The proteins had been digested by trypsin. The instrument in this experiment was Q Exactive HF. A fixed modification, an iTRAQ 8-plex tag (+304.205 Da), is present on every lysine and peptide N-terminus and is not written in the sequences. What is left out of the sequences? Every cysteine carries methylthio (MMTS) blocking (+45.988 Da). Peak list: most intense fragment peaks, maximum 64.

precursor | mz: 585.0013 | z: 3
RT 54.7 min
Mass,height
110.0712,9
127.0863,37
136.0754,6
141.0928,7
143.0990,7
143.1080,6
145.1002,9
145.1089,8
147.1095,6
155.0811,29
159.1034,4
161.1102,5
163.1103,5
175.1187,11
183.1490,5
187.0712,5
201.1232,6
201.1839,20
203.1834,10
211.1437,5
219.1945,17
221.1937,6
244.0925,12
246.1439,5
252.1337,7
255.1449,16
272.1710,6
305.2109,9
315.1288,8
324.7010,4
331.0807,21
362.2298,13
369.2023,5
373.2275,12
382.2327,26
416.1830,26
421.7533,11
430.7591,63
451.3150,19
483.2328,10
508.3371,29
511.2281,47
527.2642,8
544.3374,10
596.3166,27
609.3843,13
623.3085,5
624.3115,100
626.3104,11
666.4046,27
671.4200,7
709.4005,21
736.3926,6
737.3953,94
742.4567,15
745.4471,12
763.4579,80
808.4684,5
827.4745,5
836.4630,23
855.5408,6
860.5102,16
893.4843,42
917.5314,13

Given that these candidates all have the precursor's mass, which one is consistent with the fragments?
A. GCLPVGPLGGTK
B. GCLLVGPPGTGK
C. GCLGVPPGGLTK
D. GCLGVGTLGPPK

Option B. Ion matches (b and y): 6 for A, 15 for B, 4 for C and 4 for D.

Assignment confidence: 0.99
What each peak is: 127.0863 [internal GP-CO] | 155.0811 [internal GP] | 252.1337 [internal GPP] | 305.2109 [intact tag] | 324.7010 [y_4-H2O²⁺] | 362.2298 [b_1] | 373.2275 [y_5-H2O²⁺] | 382.2327 [y_5²⁺] | 421.7533 [y_6-H2O²⁺] | 430.7591 [y_6²⁺] | 451.3150 [y_1] | 483.2328 [a_2] | 508.3371 [y_2] | 511.2281 [b_2] | 596.3166 [a_3] | 609.3843 [y_3] | 624.3115 [b_3] | 666.4046 [y_4] | 709.4005 [a_4] | 737.3953 [b_4] | 745.4471 [y_5-H2O] | 763.4579 [y_5] | 808.4684 [a_5] | 836.4630 [b_5] | 860.5102 [y_6] | 893.4843 [b_6] | 917.5314 [y_7]